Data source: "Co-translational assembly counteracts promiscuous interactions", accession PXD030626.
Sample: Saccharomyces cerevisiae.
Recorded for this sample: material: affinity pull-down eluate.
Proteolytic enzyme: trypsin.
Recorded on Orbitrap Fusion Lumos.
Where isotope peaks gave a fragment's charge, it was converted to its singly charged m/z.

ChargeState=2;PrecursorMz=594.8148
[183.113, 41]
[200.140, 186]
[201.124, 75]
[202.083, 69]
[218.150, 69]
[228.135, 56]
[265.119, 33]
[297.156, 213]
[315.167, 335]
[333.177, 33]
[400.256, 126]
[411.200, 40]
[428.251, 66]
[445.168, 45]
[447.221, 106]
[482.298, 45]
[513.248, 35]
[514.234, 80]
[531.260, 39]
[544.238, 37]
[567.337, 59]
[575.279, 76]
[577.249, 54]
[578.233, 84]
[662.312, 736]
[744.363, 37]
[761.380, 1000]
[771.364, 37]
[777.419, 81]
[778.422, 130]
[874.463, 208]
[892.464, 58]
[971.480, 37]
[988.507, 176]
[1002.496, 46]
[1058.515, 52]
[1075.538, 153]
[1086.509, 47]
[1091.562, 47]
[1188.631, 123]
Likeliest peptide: LSNIVSQNDAK - 0.99
Theoretical neutral mass: 1187.6146 Da
Mass error: +0.4 ppm
Share of listed intensity explained: 80%
Bond coverage: 9 of 10
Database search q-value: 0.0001
From protein: Tyrosine--tRNA ligase, cytoplasmic (TYS1, P36421)
Annotation: 183.113 -> b(2)-H2O, 200.140 -> y(2)-H2O, 201.124 -> b(2), 202.083 -> internal SN, 218.150 -> y(2), 228.135 -> internal NI, 297.156 -> b(3)-H2O, 315.167 -> b(3), 333.177 -> y(3), 400.256 -> a(4), 428.251 -> b(4), 445.168 -> internal SQND, 447.221 -> y(4), 575.279 -> y(5), 662.312 -> y(6), 761.380 -> y(7), 874.463 -> y(8), 971.480 -> b(9), 988.507 -> y(9), 1058.515 -> y(10)-NH3, 1075.538 -> y(10), 1188.631 -> p